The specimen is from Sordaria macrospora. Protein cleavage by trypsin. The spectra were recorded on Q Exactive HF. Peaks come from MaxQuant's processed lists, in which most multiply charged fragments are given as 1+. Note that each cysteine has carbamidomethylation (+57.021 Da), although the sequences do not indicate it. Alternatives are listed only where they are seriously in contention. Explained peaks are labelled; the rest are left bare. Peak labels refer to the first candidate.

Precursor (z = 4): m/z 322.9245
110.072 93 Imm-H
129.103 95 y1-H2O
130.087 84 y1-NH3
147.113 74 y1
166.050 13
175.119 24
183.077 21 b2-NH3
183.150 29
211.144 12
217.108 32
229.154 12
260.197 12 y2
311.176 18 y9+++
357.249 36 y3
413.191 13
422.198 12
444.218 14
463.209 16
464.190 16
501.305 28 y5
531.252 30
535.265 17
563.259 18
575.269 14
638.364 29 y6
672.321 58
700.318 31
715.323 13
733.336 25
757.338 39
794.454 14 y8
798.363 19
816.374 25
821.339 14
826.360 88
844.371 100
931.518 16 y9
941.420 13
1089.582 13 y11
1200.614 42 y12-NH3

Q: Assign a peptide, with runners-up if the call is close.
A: AQGTHGVHGSPLK [confident]

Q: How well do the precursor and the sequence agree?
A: Theoretical m/z 322.9244; mass error +0.4 ppm.